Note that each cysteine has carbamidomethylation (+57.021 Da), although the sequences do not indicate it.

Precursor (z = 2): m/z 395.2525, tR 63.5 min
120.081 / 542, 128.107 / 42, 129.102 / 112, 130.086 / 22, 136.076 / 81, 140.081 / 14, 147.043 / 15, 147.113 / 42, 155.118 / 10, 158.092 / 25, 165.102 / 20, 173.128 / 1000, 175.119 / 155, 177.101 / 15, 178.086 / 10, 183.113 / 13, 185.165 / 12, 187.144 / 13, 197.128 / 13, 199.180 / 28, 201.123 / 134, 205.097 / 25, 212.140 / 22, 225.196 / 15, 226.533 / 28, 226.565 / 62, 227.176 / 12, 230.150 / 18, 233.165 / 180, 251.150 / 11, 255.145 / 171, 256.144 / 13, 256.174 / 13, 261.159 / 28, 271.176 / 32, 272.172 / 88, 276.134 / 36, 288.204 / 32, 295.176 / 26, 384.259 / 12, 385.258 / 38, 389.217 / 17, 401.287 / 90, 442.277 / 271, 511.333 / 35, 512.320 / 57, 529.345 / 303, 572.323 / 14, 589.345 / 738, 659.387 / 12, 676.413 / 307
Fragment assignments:
120.081 → Imm-F
158.092 → y(1)-NH3
175.119 → y(1)
233.165 → a(2)
261.159 → b(2)
271.176 → y(2)-NH3
288.204 → y(2)
384.259 → y(3)-NH3
389.217 → b(4)
401.287 → y(3)
512.320 → y(5)-NH3
529.345 → y(5)
Suggested sequence: FIGALLR (85%); or IFGALLR (5%)
Modified residues: none; Monoisotopic mass: 788.4909 Da; Mass error: -0.5 ppm; Backbone bonds with an ion: 4 of 6; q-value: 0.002; Protein match: DUF1576 domain-containing protein (Ferpe_0531, H9UAX6); Protein positions: 186-192; Taxon: Fervidobacterium pennivorans; Neutral mass: 788.490 Da

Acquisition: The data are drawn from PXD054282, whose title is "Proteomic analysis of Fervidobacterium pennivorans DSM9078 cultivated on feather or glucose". The material is from Fervidobacterium pennivorans DSM 9078. Sample conditions: strain: DSM 9078; genome: CP003260. Proteins were subjected to digestion with trypsin. Instrument for these spectra: Orbitrap Exploris 480.